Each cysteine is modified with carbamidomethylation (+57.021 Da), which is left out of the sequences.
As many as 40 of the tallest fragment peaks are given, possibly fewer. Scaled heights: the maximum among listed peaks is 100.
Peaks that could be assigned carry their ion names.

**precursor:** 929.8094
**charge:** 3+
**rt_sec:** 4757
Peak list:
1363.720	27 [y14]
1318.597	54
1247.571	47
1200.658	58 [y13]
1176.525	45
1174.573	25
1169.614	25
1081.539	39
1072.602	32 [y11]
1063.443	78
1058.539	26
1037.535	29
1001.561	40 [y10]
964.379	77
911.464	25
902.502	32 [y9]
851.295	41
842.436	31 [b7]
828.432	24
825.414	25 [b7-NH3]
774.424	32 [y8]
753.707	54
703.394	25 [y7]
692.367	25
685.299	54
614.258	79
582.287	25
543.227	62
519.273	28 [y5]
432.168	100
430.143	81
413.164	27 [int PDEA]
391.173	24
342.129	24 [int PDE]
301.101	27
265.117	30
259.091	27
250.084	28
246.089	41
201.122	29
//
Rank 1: ELNK(carb)SINPDEAVAYGAAVQAAILSGDK
Assignment confidence: 0.25
Next best: (carb)-ELNKSINPDEAVAYGAAVQAAILSGDK 0.10
The doubt is over which residue is modified.

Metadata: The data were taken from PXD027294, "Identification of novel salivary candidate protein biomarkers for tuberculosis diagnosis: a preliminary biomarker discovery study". Sample from Homo sapiens. The proteins were cleaved with trypsin. The fragmentation method was HCD, and the measurements were made on Q Exactive.